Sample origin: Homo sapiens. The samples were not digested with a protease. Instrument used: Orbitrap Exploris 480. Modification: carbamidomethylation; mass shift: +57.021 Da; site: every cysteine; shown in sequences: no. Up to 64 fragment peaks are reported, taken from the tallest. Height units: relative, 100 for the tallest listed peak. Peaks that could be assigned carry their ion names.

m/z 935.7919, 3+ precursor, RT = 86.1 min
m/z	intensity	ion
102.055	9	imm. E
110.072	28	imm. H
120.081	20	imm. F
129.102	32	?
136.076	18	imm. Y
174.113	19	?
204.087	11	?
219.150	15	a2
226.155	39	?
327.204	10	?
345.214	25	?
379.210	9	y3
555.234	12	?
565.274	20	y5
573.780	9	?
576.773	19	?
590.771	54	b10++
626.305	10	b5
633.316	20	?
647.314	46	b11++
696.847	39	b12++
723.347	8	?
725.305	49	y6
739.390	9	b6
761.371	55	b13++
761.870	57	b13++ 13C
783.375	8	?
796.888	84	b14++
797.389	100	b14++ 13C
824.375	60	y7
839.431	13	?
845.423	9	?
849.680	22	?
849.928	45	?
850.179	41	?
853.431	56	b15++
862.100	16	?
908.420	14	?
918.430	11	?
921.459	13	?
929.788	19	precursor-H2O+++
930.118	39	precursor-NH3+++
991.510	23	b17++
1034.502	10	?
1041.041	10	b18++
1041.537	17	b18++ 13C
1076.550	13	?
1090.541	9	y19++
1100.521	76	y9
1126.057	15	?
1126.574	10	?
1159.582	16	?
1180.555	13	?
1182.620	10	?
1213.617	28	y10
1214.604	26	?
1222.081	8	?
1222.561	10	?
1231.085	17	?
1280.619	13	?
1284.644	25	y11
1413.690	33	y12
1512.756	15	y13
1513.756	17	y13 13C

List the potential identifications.
FVNQHLCGSHLVEALYLVCGERGF, 0.99

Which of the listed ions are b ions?
b5, b6, b10, b11, b12, b13, b14, b15, b17 and b18.

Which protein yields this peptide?
Insulin, isoform 2 (INS-IGF2, F8WCM5), residues 25 to 48 (not unique: other genes encoding it, 1).

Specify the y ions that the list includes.
y3, y5, y6, y7, y9, y10, y11, y12, y13 and y19.

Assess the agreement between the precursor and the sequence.
Calc. m/z 935.7915, error +0.4 ppm.